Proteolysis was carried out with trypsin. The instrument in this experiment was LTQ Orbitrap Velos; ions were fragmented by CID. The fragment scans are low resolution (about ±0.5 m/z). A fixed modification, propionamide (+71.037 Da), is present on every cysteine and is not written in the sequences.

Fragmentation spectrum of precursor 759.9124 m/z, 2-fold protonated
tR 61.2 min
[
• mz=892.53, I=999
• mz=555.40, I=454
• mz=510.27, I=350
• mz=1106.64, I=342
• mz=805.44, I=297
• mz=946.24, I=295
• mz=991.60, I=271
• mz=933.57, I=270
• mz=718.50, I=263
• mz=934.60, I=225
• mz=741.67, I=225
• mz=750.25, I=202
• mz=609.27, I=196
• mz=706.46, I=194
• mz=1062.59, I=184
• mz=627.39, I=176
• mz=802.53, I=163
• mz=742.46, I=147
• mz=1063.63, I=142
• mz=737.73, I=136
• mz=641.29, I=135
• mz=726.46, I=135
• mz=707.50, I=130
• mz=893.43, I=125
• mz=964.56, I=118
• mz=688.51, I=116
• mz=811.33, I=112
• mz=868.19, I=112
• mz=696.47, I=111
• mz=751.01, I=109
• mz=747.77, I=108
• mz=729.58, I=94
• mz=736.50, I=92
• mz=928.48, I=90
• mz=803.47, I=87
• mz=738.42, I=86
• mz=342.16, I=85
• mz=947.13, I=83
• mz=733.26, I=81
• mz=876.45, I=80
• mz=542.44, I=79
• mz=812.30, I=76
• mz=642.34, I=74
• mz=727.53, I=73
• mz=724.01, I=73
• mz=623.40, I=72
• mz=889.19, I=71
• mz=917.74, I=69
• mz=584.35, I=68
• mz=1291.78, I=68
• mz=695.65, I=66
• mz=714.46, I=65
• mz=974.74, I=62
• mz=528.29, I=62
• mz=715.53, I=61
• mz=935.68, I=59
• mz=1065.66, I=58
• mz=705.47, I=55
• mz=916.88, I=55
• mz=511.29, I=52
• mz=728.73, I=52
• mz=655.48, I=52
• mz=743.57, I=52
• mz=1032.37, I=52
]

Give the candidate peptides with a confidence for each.
ELGLDVSSYPVALR
Assignment confidence: confident, 99%

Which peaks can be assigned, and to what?
  342.16 y3-NH3
  510.27 b5-H2O
  528.29 b5
  555.40 y5
  609.27 b6-H2O
  627.39 b6
  695.65 y13++
  696.47 b7-H2O
  714.46 b7
  718.50 y6
  805.44 y7
  892.53 y8
  893.43 y8 isotope
  964.56 b9
  991.60 y9
  1106.64 y10

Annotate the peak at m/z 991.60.
It is y9 at m/z 991.60: the last 9 residues (VSSYPVALR), charge 1+.

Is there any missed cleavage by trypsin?
None were missed.

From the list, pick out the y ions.
y5, y6, y7, y8, y9, y10 and y13.

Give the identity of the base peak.
The ion y8 gives the peak at m/z 892.53; it corresponds to the last 8 residues (SSYPVALR), charge 1+.